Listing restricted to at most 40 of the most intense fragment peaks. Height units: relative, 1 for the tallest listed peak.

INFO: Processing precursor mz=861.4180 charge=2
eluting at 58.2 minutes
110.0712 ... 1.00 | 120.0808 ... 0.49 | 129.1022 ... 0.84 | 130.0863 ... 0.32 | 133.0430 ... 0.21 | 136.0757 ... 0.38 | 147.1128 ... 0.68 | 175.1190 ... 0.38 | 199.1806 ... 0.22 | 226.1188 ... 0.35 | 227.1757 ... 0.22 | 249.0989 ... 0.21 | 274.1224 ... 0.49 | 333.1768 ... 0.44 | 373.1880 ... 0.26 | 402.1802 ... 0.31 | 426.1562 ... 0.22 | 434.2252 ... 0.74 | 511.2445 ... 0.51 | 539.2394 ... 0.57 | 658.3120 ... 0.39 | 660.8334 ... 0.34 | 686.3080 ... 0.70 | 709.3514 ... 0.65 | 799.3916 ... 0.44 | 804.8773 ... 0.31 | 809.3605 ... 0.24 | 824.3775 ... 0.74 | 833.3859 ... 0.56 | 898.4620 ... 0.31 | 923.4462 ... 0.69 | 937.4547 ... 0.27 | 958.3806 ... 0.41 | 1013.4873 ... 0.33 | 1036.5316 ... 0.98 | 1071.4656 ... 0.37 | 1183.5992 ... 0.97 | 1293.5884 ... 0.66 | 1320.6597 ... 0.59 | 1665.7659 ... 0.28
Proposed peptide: IC[+57.0215]QHFLVDFQTGEK
Match probability: 99%
Mods: carbamidomethylation on C2; Molecular formula: C77H116N20O23S; Theoretical neutral mass: 1720.8243 Da; Intensity explained: 75%; Bonds covered: 11 of 13; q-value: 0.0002; Precursor neutral mass: 1720.821 Da
Labelled peaks: 147.1128 is y(1); 333.1768 is y(3); 434.2252 is y(4); 709.3514 is y(6); 824.3775 is y(7); 923.4462 is y(8); 1036.5316 is y(9); 1183.5992 is y(10); 1320.6597 is y(11); 660.8334 is y(11)++; 804.8773 is y(13)++; 274.1224 is b(2); 402.1802 is b(3); 539.2394 is b(4); 686.3080 is b(5); 799.3916 is b(6); 898.4620 is b(7); 1013.4873 is b(8); 129.1022 is y(1)-H2O; 130.0863 is y(1)-NH3; 511.2445 is a(4); 658.3120 is a(5); 426.1562 is internal C[+57.0215]QH; 110.0712 is imm H; 120.0808 is imm F; 133.0430 is imm C(cam)

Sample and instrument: The sample was digested using trypsin. Fragmentation was carried out by HCD, with Orbitrap Exploris 480 as the instrument.